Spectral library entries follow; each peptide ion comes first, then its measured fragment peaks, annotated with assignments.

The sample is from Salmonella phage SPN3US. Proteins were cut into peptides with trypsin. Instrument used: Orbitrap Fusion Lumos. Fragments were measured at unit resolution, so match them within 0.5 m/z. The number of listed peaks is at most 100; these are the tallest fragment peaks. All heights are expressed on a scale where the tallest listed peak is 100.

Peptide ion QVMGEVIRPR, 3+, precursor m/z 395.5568
moz 101.24 abundance 2
moz 102.24 abundance 2
moz 104.21 abundance 14 id immonium M
moz 110.25 abundance 8
moz 112.25 abundance 3
moz 115.23 abundance 2
moz 120.20 abundance 8
moz 129.24 abundance 5
moz 130.25 abundance 2
moz 136.29 abundance 3
moz 138.20 abundance 3
moz 141.18 abundance 2
moz 143.23 abundance 2
moz 147.21 abundance 3
moz 155.16 abundance 5
moz 157.16 abundance 4
moz 158.21 abundance 2
moz 159.15 abundance 4
moz 175.23 abundance 10 id y1
moz 182.24 abundance 25
moz 183.21 abundance 31
moz 184.23 abundance 2
moz 185.24 abundance 4
moz 187.23 abundance 7
moz 189.24 abundance 3
moz 200.24 abundance 9 id a2
moz 201.22 abundance 2
moz 203.25 abundance 2
moz 209.21 abundance 3
moz 210.20 abundance 7
moz 211.19 abundance 3
moz 213.20 abundance 2
moz 214.42 abundance 2
moz 219.22 abundance 2
moz 228.25 abundance 2
moz 233.26 abundance 5
moz 244.21 abundance 2
moz 253.26 abundance 2
moz 254.27 abundance 2
moz 255.24 abundance 3
moz 265.72 abundance 21
moz 271.24 abundance 3
moz 272.22 abundance 9 id y2
moz 285.25 abundance 3
moz 286.24 abundance 3
moz 288.26 abundance 2
moz 303.21 abundance 2
moz 303.94 abundance 8
moz 312.19 abundance 2
moz 316.16 abundance 2
moz 318.20 abundance 5
moz 320.87 abundance 19 id y5++
moz 322.11 abundance 4
moz 339.20 abundance 5
moz 341.25 abundance 2
moz 342.20 abundance 2
moz 374.12 abundance 3
moz 376.36 abundance 3
moz 378.23 abundance 2
moz 385.37 abundance 6
moz 386.35 abundance 4
moz 387.25 abundance 3
moz 389.71 abundance 48 id prec-H2O+++
moz 393.24 abundance 14
moz 398.24 abundance 3
moz 399.25 abundance 2
moz 400.29 abundance 2
moz 404.86 abundance 3
moz 411.29 abundance 8
moz 412.43 abundance 2
moz 413.86 abundance 78 id y7++
moz 417.23 abundance 2
moz 418.86 abundance 2
moz 428.30 abundance 2
moz 470.44 abundance 3
moz 479.35 abundance 100 id y8++
moz 480.31 abundance 2
moz 484.23 abundance 2
moz 499.22 abundance 2
moz 524.26 abundance 11 id y4-NH3
moz 525.22 abundance 2 id y4-NH3 M+1
moz 527.22 abundance 5
moz 528.70 abundance 8
moz 529.33 abundance 5
moz 530.28 abundance 15
moz 541.34 abundance 3 id y4
moz 578.21 abundance 2
moz 584.37 abundance 4
moz 604.27 abundance 2
moz 605.24 abundance 2
moz 606.23 abundance 3
moz 623.36 abundance 6
moz 626.25 abundance 2
moz 640.36 abundance 2 id y5
moz 670.30 abundance 2
moz 677.30 abundance 5
moz 801.36 abundance 2
moz 809.41 abundance 6
moz 810.45 abundance 2
moz 826.42 abundance 3 id y7
Confidence: 99%

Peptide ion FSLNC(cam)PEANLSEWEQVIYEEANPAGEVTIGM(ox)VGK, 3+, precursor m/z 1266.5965
moz 129.15 abundance 11
moz 130.18 abundance 12
moz 136.06 abundance 18 id immonium Y
moz 147.01 abundance 11 id y1
moz 159.22 abundance 27 id immonium W
moz 169.04 abundance 13
moz 175.10 abundance 12
moz 200.23 abundance 11
moz 204.08 abundance 40 id y2
moz 212.16 abundance 10
moz 226.12 abundance 14
moz 228.15 abundance 15
moz 230.17 abundance 9
moz 249.13 abundance 9
moz 277.11 abundance 15
moz 293.10 abundance 26
moz 297.18 abundance 12
moz 298.06 abundance 11
moz 303.19 abundance 20 id y3
moz 316.19 abundance 12
moz 330.11 abundance 10 id b3-H2O
moz 341.19 abundance 9
moz 348.08 abundance 9 id b3
moz 355.15 abundance 17
moz 357.04 abundance 14
moz 384.19 abundance 14
moz 417.20 abundance 15
moz 422.13 abundance 21
moz 427.20 abundance 10
moz 443.17 abundance 29
moz 444.19 abundance 45 id b4-H2O
moz 445.06 abundance 10 id b4-H2O M+1
moz 450.15 abundance 10 id y4
moz 454.20 abundance 11
moz 462.24 abundance 21 id b4
moz 493.06 abundance 10
moz 507.16 abundance 100 id y5
moz 508.19 abundance 20 id y5 M+1
moz 509.21 abundance 12
moz 518.15 abundance 10
moz 537.25 abundance 13
moz 543.31 abundance 11
moz 551.06 abundance 13
moz 555.25 abundance 10
moz 573.47 abundance 9
moz 587.77 abundance 23
moz 588.55 abundance 11
moz 594.07 abundance 9
moz 603.77 abundance 20
moz 605.20 abundance 10 id b5-NH3
moz 607.23 abundance 11
moz 612.50 abundance 9
moz 618.45 abundance 16
moz 620.17 abundance 22 id y6
moz 622.25 abundance 28 id b5
moz 623.25 abundance 18
moz 643.25 abundance 9
moz 644.82 abundance 11
moz 657.31 abundance 19
moz 660.23 abundance 10
moz 668.30 abundance 12
moz 675.22 abundance 10
moz 688.19 abundance 9
moz 721.30 abundance 52 id y7
moz 722.33 abundance 14 id y7 M+1
moz 741.27 abundance 16
moz 756.26 abundance 12
moz 759.17 abundance 9
moz 764.21 abundance 11
moz 774.52 abundance 15
moz 787.28 abundance 10
moz 805.14 abundance 9
moz 820.40 abundance 26 id y8
moz 821.38 abundance 11 id y8 M+1
moz 832.49 abundance 9
moz 845.30 abundance 10
moz 848.13 abundance 15
moz 857.40 abundance 9
moz 872.25 abundance 11
moz 873.20 abundance 13
moz 884.42 abundance 11
moz 885.64 abundance 10
moz 902.44 abundance 10
moz 903.30 abundance 15
moz 919.44 abundance 9 id b8
moz 942.31 abundance 13
moz 943.15 abundance 11
moz 949.38 abundance 9 id y9
moz 952.84 abundance 17
moz 961.41 abundance 9
moz 989.40 abundance 11
moz 999.60 abundance 15
moz 1006.37 abundance 21 id y10
moz 1077.50 abundance 14 id y11
moz 1110.47 abundance 19
moz 1111.53 abundance 15
moz 1146.39 abundance 10 id b10
moz 1174.45 abundance 71 id y12
moz 1175.45 abundance 37 id y12 M+1
moz 1288.54 abundance 11 id y13
Confidence: 99%

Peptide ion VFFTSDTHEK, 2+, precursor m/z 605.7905
moz 110.19 abundance 24
moz 120.09 abundance 100 id immonium F
moz 128.15 abundance 13
moz 129.10 abundance 20 id y1-H2O
moz 130.11 abundance 10
moz 136.06 abundance 11
moz 147.01 abundance 16 id y1
moz 157.14 abundance 7
moz 158.08 abundance 5
moz 169.14 abundance 8
moz 173.19 abundance 7
moz 175.18 abundance 27
moz 176.09 abundance 5
moz 182.99 abundance 5
moz 185.12 abundance 9
moz 201.15 abundance 7
moz 202.13 abundance 5
moz 203.14 abundance 6
moz 205.12 abundance 5
moz 211.17 abundance 6
moz 219.14 abundance 86 id a2
moz 221.11 abundance 12
moz 223.13 abundance 8
moz 227.09 abundance 6
moz 229.09 abundance 6 id b2-H2O
moz 231.10 abundance 7
moz 235.12 abundance 7
moz 239.15 abundance 7
moz 240.08 abundance 6
moz 242.18 abundance 6
moz 244.22 abundance 6
moz 246.10 abundance 6
moz 247.05 abundance 48 id b2
moz 249.08 abundance 19
moz 251.14 abundance 18
moz 258.04 abundance 9 id y2-H2O
moz 267.06 abundance 46
moz 285.15 abundance 5
moz 288.19 abundance 8
moz 295.21 abundance 9
moz 301.09 abundance 7
moz 311.25 abundance 5
moz 318.25 abundance 6
moz 330.22 abundance 5
moz 334.29 abundance 5
moz 360.06 abundance 6
moz 362.15 abundance 13
moz 365.25 abundance 5
moz 367.16 abundance 6
moz 368.09 abundance 5
moz 374.31 abundance 5
moz 380.19 abundance 36
moz 383.17 abundance 5
moz 389.04 abundance 8
moz 392.21 abundance 7
moz 394.24 abundance 5 id b3
moz 401.17 abundance 5
moz 408.43 abundance 10
moz 409.13 abundance 6 id y7++
moz 413.16 abundance 13 id y3
moz 448.34 abundance 6
moz 465.03 abundance 13
moz 473.41 abundance 9
moz 474.30 abundance 9
moz 482.50 abundance 7
moz 487.28 abundance 6
moz 491.26 abundance 8
moz 493.25 abundance 24
moz 514.17 abundance 26 id y4
moz 524.12 abundance 6
moz 528.06 abundance 5
moz 542.17 abundance 14
moz 546.22 abundance 6
moz 552.15 abundance 6
moz 556.17 abundance 8 id y9++
moz 561.28 abundance 5
moz 570.24 abundance 12
moz 575.81 abundance 5
moz 578.32 abundance 12
moz 583.62 abundance 5
moz 587.22 abundance 7
moz 588.25 abundance 17
moz 597.01 abundance 18 id prec-H2O++
moz 629.20 abundance 9 id y5
moz 633.15 abundance 6
moz 634.30 abundance 5
moz 635.12 abundance 5
moz 671.21 abundance 10
moz 689.24 abundance 7
moz 716.17 abundance 29 id y6
moz 740.32 abundance 7
moz 790.47 abundance 6
moz 799.15 abundance 7
moz 800.26 abundance 5
moz 817.24 abundance 63 id y7
moz 818.24 abundance 16 id y7 M+1
moz 946.33 abundance 12 id y8-H2O
moz 964.33 abundance 52 id y8
moz 965.27 abundance 13 id y8 M+1
moz 1111.35 abundance 6 id y9
Confidence: 99%

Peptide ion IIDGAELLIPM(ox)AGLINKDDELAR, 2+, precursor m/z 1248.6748
moz 129.01 abundance 5
moz 172.03 abundance 11
moz 175.20 abundance 9 id y1
moz 199.17 abundance 14 id a2
moz 226.11 abundance 4
moz 227.16 abundance 7 id b2
moz 243.22 abundance 7
moz 244.07 abundance 11
moz 245.02 abundance 4
moz 258.11 abundance 5
moz 271.13 abundance 12
moz 311.16 abundance 4
moz 314.22 abundance 4 id a3
moz 339.20 abundance 6
moz 340.24 abundance 9
moz 342.21 abundance 7
moz 355.13 abundance 4
moz 356.20 abundance 10
moz 357.24 abundance 17
moz 359.29 abundance 8 id y3
moz 371.15 abundance 13 id a4
moz 373.09 abundance 15
moz 382.18 abundance 4 id b4-NH3
moz 399.29 abundance 5 id b4
moz 423.15 abundance 4
moz 427.28 abundance 5
moz 439.28 abundance 4
moz 441.41 abundance 6
moz 442.33 abundance 5
moz 451.32 abundance 4
moz 453.26 abundance 7
moz 455.39 abundance 7
moz 456.28 abundance 5
moz 458.23 abundance 8
moz 467.48 abundance 6
moz 468.28 abundance 9
moz 469.31 abundance 9
moz 470.29 abundance 16 id b5 or y4-H2O
moz 471.26 abundance 4
moz 484.24 abundance 21
moz 485.34 abundance 9
moz 486.22 abundance 47
moz 487.22 abundance 12
moz 488.23 abundance 23 id y4
moz 489.17 abundance 8 id y4 M+1
moz 524.38 abundance 4
moz 538.32 abundance 6
moz 553.41 abundance 6
moz 554.37 abundance 9
moz 555.23 abundance 5
moz 565.35 abundance 4
moz 569.24 abundance 7
moz 571.26 abundance 10 id a6
moz 572.24 abundance 4
moz 580.37 abundance 4
moz 581.34 abundance 15 id b6-H2O
moz 582.31 abundance 8
moz 583.32 abundance 5
moz 597.37 abundance 15
moz 598.45 abundance 9
moz 599.28 abundance 100 id b6
moz 600.30 abundance 24 id b6 M+1
moz 603.29 abundance 21 id y5
moz 604.26 abundance 8 id y5 M+1
moz 667.32 abundance 19
moz 668.41 abundance 8
moz 684.33 abundance 17 id a7
moz 685.31 abundance 7
moz 694.37 abundance 13 id b7-H2O
moz 695.38 abundance 6
moz 696.31 abundance 5
moz 710.28 abundance 4
moz 712.38 abundance 93 id b7
moz 713.36 abundance 38 id b7 M+1
moz 718.25 abundance 4 id y6
moz 748.07 abundance 17
moz 780.17 abundance 47 id y14++
moz 781.33 abundance 5
moz 797.40 abundance 8 id a8
moz 798.50 abundance 6
moz 804.58 abundance 4
moz 807.35 abundance 8 id b8-H2O
moz 808.43 abundance 5
moz 825.36 abundance 42 id b8
moz 826.41 abundance 25 id b8 M+1
moz 830.36 abundance 4
moz 938.55 abundance 9 id b9
moz 939.55 abundance 8
moz 960.41 abundance 10 id y8
moz 961.37 abundance 4 id y8 M+1
moz 1046.43 abundance 4
moz 1073.57 abundance 7 id y9
moz 1074.61 abundance 5 id y9 M+1
moz 1217.07 abundance 5
moz 1243.48 abundance 6
moz 1244.50 abundance 4
moz 1494.70 abundance 21
moz 1495.66 abundance 21
moz 1558.76 abundance 12 id y14
moz 1559.66 abundance 15
Confidence: 99%